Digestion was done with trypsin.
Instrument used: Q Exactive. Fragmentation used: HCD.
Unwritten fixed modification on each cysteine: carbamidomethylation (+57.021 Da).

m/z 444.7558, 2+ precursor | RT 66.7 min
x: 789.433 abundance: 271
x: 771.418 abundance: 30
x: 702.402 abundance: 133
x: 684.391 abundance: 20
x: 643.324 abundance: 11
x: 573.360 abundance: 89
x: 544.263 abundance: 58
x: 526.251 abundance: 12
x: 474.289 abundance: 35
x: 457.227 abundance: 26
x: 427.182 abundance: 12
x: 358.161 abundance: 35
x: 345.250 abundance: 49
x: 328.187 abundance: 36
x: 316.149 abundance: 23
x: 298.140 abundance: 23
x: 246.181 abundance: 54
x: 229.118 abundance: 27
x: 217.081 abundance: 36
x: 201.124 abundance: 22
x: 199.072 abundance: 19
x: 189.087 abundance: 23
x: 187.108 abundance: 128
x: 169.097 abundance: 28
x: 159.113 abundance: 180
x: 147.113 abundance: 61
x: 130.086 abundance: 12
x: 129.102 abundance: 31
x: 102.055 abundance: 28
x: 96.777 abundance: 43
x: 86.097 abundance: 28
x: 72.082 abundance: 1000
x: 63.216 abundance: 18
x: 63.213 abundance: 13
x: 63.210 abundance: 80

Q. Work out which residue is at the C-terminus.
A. Lysine, symbol K.

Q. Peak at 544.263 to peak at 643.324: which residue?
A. A residue mass of 99.068, that of valine (V), matches the observed gap of 99.061.

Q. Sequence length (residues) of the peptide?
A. It contains 8 residues.

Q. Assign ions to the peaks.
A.
m/z 72.082: immonium V
m/z 789.433: y7
m/z 159.113: a2
m/z 702.402: y6
m/z 187.108: b2
m/z 573.360: y5
m/z 147.113: y1
m/z 544.263: b5
m/z 246.181: y2
m/z 345.250: y3
m/z 217.081: internal SE
m/z 328.187: internal VEV
m/z 474.289: y4
m/z 358.161: internal EVE
m/z 129.102: y1-H2O
m/z 771.418: y7-H2O
m/z 102.055: immonium E
m/z 169.097: b2-H2O
m/z 229.118: internal EV
m/z 457.227: internal EVEV
m/z 189.087: internal SE-CO
m/z 298.140: b3-H2O
m/z 316.149: b3
m/z 201.124: internal EV-CO
m/z 684.391: y6-H2O
m/z 199.072: internal SE-H2O
m/z 526.251: b5-H2O
m/z 130.086: y1-NH3
m/z 643.324: b6

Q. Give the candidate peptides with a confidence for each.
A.
1. VSEVEVVK (confidence 0.99)

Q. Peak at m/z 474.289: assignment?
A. The ion y4 accounts for m/z 474.289: the last 4 residues (EVVK), charge 1+.

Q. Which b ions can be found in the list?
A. b2, b3, b5 and b6.